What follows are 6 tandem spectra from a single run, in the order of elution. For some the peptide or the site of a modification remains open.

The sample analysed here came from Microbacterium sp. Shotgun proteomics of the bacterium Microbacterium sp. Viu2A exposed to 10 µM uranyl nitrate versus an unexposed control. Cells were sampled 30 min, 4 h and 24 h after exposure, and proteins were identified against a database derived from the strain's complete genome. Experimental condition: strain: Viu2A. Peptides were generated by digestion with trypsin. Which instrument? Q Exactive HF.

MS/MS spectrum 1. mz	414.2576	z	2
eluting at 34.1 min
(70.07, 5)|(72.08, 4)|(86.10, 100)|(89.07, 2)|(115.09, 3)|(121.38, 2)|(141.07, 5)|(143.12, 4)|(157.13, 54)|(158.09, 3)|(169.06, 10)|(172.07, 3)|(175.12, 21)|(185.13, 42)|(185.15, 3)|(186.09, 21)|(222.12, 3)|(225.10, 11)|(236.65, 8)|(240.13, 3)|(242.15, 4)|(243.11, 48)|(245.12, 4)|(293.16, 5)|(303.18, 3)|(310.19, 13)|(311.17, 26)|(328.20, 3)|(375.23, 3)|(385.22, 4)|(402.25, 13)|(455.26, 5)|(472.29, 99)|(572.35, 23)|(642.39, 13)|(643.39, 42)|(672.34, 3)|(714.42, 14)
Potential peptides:
1. LAAGLVQR, probability 99%
Modified residues: none
Monoisotopic mass: 826.5025 Da
Matched intensity: 52%
Peaks accounted for: 175.12 is y1; 303.18 is y2; 402.25 is y3; 572.35 is y5; 643.39 is y6; 714.42 is y7; 185.13 is b2; 158.09 is y1-NH3; 385.22 is y3-NH3; 157.13 is a2; 242.15 is internal AGL; 72.08 is imm. V; 86.10 is imm. L/I
Looks chimeric with: ANGIPLSR, 2+, precursor 414.24. Ions: 186.09 is b2; 243.11 is b3; 375.23 is y3; 472.29 is y4; 642.39 is y6

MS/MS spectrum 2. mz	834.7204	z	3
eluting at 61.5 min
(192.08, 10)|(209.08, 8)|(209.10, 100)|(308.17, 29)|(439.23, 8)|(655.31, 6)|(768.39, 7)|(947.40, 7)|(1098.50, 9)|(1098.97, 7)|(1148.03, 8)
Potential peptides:
1. AHVTSLPGGFDVC[+57.0215]RPGC[+57.0215]C[+57.0215]ENIR, probability 60%
2. other, probability 40%
Peaks accounted for: 947.40 is y16^2; 209.10 is b2; 308.17 is b3; 1098.97 is b20-H2O^2

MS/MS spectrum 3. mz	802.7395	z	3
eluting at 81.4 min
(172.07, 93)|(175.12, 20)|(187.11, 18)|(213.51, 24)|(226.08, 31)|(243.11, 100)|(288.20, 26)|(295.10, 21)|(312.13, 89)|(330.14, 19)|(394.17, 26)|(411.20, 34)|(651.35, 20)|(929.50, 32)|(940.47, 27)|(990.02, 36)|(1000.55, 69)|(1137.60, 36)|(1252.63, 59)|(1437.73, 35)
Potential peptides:
1. NGASVVVNDLNADHANAVVEEIR, probability 90%
Modified residues: none
Monoisotopic mass: 2405.1935 Da
Matched intensity: 81%
Peaks accounted for: 175.12 is y1; 288.20 is y2; 929.50 is y8; 1000.55 is y9; 1137.60 is y10; 1252.63 is y11; 1437.73 is y13; 172.07 is b2; 243.11 is b3; 330.14 is b4; 226.08 is b3-NH3; 312.13 is b4-H2O; 411.20 is b5-H2O; 187.11 is internal SV

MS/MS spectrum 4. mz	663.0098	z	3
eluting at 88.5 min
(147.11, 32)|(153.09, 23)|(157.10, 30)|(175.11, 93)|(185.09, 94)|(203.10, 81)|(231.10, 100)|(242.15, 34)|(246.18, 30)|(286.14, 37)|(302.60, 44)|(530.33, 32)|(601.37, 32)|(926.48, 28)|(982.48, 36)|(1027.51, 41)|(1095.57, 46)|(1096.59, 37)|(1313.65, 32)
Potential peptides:
1. TTTELQAFLDEHAGAGVVK, probability 90%
Modified residues: none
Monoisotopic mass: 1986.0058 Da
Matched intensity: 77%
Peaks accounted for: 147.11 is y1; 246.18 is y2; 530.33 is y6; 601.37 is y7; 982.48 is y10; 1095.57 is y11; 203.10 is b2; 185.09 is b2-H2O; 286.14 is b3-H2O; 175.11 is a2; 157.10 is internal GV; 231.10 is internal TE; 242.15 is internal LQ

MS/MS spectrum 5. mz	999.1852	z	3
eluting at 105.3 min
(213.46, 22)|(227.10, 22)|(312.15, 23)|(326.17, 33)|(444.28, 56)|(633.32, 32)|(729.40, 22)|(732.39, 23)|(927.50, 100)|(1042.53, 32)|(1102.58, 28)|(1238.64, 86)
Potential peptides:
1. VVYAEAVEQLPEVATGTPVDPTPGMPTVK, probability 90%
Modified residues: none
Monoisotopic mass: 2994.5260 Da
Matched intensity: 95%
Peaks accounted for: 444.28 is y4; 729.40 is y7; 927.50 is y9; 1042.53 is y10; 1238.64 is y12; 633.32 is b6; 732.39 is b7; 1102.58 is b10; 227.10 is internal PE; 312.15 is internal PVD; 326.17 is internal PEV

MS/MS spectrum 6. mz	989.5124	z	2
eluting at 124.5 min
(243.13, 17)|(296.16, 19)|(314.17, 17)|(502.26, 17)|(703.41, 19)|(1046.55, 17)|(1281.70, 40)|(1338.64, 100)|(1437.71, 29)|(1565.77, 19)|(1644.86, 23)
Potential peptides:
1. ELAVQVYEDIDLLTSNR, probability 90%
Modified residues: none
Monoisotopic mass: 1977.0055 Da
Matched intensity: 75%
Peaks accounted for: 703.41 is y6; 1046.55 is y9; 1338.64 is y11; 1437.71 is y12; 1565.77 is y13; 243.13 is b2; 314.17 is b3; 296.16 is b3-H2O